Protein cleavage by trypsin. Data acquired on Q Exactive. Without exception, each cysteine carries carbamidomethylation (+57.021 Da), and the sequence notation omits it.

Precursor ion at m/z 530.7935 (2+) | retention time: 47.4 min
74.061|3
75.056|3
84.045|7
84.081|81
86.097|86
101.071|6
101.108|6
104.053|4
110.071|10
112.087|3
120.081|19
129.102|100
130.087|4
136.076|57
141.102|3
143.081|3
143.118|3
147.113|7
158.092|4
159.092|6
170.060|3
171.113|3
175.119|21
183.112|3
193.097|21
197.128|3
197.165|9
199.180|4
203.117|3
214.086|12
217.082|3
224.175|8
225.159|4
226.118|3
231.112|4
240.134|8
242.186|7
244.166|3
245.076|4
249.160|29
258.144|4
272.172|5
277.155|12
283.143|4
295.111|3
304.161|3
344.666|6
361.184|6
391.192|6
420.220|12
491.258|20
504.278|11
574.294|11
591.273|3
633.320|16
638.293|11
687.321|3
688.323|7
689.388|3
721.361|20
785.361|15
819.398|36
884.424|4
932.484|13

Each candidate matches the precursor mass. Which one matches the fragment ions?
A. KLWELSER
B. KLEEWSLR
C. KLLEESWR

(A)

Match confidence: 0.99
Ions assigned: 175.119 -> y1 | 304.161 -> y2 | 391.192 -> y3 | 504.278 -> y4 | 633.320 -> y5 | 819.398 -> y6 | 932.484 -> y7 | 242.186 -> b2 | 158.092 -> y1-NH3 | 224.175 -> b2-H2O | 225.159 -> b2-NH3 | 101.108 -> a1 | 84.045 -> imm(E-H2O) | 84.081 -> imm(K-NH3) | 86.097 -> imm(L/I) | 112.087 -> imm(R-NH3) | 159.092 -> imm(W)
Likely interfering peptide: IYFM[+15.9949]AGTSR, charge 2, m/z 531.26; its peaks: 277.155 -> b2 | 420.220 -> y4 | 491.258 -> y5 | 638.293 -> y6 | 785.361 -> y7